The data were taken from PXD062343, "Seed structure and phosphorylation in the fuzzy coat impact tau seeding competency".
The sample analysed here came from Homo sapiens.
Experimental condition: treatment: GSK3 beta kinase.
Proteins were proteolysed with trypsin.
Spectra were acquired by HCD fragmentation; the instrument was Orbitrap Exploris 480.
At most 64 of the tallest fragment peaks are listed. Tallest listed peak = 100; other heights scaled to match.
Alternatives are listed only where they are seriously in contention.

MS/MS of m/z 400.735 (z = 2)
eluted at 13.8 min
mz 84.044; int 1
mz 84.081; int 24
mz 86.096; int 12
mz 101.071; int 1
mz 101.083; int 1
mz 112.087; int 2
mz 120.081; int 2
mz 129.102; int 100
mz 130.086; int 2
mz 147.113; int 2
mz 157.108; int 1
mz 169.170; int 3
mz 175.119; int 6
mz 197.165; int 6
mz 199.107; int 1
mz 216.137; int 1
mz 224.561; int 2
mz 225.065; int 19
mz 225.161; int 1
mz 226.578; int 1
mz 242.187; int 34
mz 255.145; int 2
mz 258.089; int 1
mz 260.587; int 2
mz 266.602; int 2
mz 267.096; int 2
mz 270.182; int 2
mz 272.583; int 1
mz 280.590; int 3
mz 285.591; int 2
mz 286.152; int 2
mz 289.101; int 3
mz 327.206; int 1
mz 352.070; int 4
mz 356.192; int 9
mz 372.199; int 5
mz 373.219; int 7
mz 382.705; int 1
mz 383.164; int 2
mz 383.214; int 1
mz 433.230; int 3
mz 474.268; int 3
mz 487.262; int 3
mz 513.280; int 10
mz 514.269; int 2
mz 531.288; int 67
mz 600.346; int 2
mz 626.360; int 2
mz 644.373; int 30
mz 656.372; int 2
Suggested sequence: [Carbamidomethyl]-VLGTPTR, probability 0.85
Chemical formula: C34H61N11O11
Explained intensity: 73%
Cleavages seen: 5 of 6
Observed mass: 799.455 Da
Assigned peaks: imm L/I = 86.10 | imm R-17 = 112.09 | a1 = 129.10 | y1-18 = 157.11 | y1 = 175.12 | int TP = 199.11 | a2 = 242.19 | b2 = 270.18 | b3 = 327.21 | y3-17 = 356.19 | y3 = 373.22 | y4 = 474.27 | y5-18 = 513.28 | y5-17 = 514.27 | y5 = 531.29 | b6 = 626.36 | y6 = 644.37